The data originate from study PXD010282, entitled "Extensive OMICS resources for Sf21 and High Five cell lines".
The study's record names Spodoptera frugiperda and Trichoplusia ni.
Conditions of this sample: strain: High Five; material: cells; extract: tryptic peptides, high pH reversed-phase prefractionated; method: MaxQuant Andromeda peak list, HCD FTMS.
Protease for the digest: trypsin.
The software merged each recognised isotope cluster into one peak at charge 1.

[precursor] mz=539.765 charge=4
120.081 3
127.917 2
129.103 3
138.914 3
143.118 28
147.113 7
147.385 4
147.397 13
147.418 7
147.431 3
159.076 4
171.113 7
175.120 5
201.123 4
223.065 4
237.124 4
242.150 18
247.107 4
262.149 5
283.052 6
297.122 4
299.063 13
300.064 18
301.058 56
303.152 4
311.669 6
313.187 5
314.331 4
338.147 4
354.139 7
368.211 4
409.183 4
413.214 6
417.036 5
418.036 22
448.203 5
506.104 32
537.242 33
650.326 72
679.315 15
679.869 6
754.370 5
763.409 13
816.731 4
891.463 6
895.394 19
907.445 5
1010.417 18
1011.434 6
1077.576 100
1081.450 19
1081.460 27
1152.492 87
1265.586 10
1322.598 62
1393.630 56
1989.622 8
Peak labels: 147.113 [y1] | 413.214 [y3] | 679.315 [y5] | 895.394 [y7] | 448.203 [y7(2+)] | 1010.417 [y8] | 1081.450 [y9] | 1152.492 [y10] | 1265.586 [y11] | 1322.598 [y12] | 1393.630 [y13] | 338.147 [b3] | 409.183 [b4] | 537.242 [b5] | 650.326 [b6] | 763.409 [b7] | 891.463 [b9] | 129.103 [y1-H2O] | 143.118 [int GL-CO] | 171.113 [int GL] | 242.150 [int QL] | 313.187 [int AQL] | 354.139 [int TDH]
Top hit: AEHAQLLAGLAAN(+0.98)TDHEHEK (99%)
Mods: deamidation on N13 | Elemental formula: C91H142N28O33 | Monoisotopic mass: 2155.0294 Da | Backbone bonds with an ion: 14 of 19 | Protein match: Kinesin light chain (LOC113503845, A0A7E5WLX2) | Measured neutral mass: 2155.031 Da | Order taken from the database: A1-H3, T14-D15, H16-E17, H18-E19